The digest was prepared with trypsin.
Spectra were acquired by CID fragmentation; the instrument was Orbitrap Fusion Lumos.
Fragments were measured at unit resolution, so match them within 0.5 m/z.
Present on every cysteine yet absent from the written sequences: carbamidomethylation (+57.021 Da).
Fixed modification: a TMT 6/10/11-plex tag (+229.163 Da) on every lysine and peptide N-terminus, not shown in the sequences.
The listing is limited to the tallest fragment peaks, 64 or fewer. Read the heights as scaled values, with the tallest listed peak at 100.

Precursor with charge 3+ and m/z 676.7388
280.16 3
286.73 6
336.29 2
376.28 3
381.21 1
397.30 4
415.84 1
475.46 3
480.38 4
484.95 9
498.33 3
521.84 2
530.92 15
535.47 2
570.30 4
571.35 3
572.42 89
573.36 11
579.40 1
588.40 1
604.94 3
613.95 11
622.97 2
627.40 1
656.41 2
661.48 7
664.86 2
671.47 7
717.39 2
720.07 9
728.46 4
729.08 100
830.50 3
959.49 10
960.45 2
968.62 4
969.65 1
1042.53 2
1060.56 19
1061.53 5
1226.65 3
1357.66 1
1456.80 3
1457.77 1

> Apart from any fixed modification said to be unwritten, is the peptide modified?
Modifications to report: none.

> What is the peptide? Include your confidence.
STGLELETPSLVPVK (99%)

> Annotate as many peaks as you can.
286.73 -> y_3²⁺, 376.28 -> y_1, 480.38 -> b_7²⁺, 484.95 -> y_7²⁺, 530.92 -> b_8²⁺, 535.47 -> y_8²⁺, 572.42 -> y_3, 573.36 -> y_3 M+1, 588.40 -> b_4, 613.95 -> b_10-H2O²⁺, 622.97 -> b_10²⁺, 656.41 -> y_10²⁺, 671.47 -> y_4, 717.39 -> b_5, 720.07 -> b_12-H2O²⁺, 729.08 -> b_12²⁺, 830.50 -> b_6, 959.49 -> b_7, 960.45 -> b_7 M+1, 968.62 -> y_7, 969.65 -> y_7 M+1, 1060.56 -> b_8, 1061.53 -> b_8 M+1, 1226.65 -> b_10-H2O, 1357.66 -> b_11, 1456.80 -> b_12, 1457.77 -> b_12 M+1